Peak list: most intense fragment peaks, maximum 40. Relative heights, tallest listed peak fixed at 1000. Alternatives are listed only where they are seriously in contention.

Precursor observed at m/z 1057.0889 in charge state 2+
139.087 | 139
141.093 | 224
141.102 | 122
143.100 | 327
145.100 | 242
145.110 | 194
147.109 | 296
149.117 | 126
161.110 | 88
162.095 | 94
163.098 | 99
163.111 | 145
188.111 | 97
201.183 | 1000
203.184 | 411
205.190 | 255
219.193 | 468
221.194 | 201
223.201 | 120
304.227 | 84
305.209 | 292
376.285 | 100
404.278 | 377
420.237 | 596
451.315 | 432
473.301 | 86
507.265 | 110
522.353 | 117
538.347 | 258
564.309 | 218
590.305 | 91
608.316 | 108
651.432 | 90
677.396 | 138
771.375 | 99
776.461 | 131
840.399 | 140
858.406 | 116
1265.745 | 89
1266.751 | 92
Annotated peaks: 305.209 is cleaved tag, 376.285 is a1, 404.278 is b1, 451.315 is y1, 522.353 is y2, 564.309 is b2, 677.396 is b3, 776.461 is b4
Call: [+304.2054]-VC[+57.0215]IVGSGNWGSAVAK[+304.2054] [0.90]
PTMs: an iTRAQ 8-plex tag on the N-terminus, carbamidomethylation on C2 and an iTRAQ 8-plex tag on K15
Molecular formula: C79[13C]14H153N25[15N]2O26S
Monoisotopic mass: 2112.1611 Da
Share of listed intensity explained: 21%
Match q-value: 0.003
Species: Homo sapiens
Measured neutral mass: 2112.163 Da
Order not fixed by the main ion series: G5-V13
Likely interfering peptide: [+304.2054]-DSTYSLSSTLTLSK[+304.2054] [z=2] - 507.265 is b2, 538.347 is y2, 608.316 is b3, 651.432 is y3, 771.375 is b4, 858.406 is b5

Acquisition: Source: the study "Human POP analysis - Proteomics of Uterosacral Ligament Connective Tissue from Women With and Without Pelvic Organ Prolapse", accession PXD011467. Taxonomy: Homo sapiens. Sample conditions: material: uterosacral ligament connective tissue. Digestion enzyme: trypsin. Recorded on Q Exactive.